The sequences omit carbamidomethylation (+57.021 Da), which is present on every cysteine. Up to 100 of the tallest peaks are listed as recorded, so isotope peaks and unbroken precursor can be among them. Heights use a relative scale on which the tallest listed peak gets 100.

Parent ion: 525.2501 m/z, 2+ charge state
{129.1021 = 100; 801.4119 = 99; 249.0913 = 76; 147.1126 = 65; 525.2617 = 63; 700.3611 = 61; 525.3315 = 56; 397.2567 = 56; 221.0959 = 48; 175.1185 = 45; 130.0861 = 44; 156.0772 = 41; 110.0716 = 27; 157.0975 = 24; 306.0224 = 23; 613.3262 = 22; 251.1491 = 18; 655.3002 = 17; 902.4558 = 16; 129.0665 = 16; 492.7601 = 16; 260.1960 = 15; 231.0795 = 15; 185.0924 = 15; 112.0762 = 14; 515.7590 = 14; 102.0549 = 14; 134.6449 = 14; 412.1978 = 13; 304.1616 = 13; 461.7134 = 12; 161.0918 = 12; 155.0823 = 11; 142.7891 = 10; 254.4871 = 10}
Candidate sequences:
1. M(ox)TTSTDHLK (0.99)
Chemical formula: C42H72N12O17S; Calculated mass: 1048.4859 Da; Bonds covered: 7 of 8; Protein's organism: Homo sapiens; Observed mass: 1048.486 Da
Matched peaks: imm. H at 110.0716 | y1-H2O at 129.1021 | y1-NH3 at 130.0861 | y1 at 147.1126 | b2-CH4SO at 185.0924 | a2 at 221.0959 | b2-H2O at 231.0795 | b2 at 249.0913 | internal HL at 251.1491 | y2 at 260.1960 | y3 at 397.2567 | y5 at 613.3262 | y6 at 700.3611 | y7 at 801.4119 | y8 at 902.4558

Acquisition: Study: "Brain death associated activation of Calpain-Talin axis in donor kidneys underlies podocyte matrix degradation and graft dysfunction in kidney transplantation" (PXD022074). organism=Homo sapiens. Digested with trypsin. Spectra from Q Exactive HF.